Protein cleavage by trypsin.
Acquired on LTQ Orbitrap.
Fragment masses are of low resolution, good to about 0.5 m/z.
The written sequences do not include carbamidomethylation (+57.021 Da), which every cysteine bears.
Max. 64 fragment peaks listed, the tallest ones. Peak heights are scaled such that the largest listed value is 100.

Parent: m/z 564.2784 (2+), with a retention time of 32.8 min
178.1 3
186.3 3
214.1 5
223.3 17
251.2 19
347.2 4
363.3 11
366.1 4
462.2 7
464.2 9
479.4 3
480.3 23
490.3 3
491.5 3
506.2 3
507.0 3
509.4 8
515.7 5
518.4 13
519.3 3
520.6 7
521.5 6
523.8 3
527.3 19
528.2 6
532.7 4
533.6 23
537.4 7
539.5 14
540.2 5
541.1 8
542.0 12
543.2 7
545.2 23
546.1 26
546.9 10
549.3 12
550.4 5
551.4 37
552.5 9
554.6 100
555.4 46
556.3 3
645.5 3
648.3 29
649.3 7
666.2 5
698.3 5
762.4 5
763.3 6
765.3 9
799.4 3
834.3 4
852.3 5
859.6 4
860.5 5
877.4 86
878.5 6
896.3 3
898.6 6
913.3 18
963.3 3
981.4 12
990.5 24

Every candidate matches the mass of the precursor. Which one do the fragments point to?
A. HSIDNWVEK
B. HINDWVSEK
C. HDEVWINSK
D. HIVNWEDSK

B
For the b and y ions, the match counts are 4 for A, 13 for B, 3 for C and 6 for D.

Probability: 0.99
Labelled peaks:
* 877.4 = y7
* 648.3 = y5 or b5-H2O
* 990.5 = y8
* 480.3 = b4
* 251.2 = b2
* 981.4 = b8
* 363.3 = y3
* 765.3 = b6
* 763.3 = y6
* 878.5 = y7 iso1
* 852.3 = b7
* 666.2 = b5
* 347.2 = b3-H2O
* 834.3 = b7-H2O
* 963.3 = b8-H2O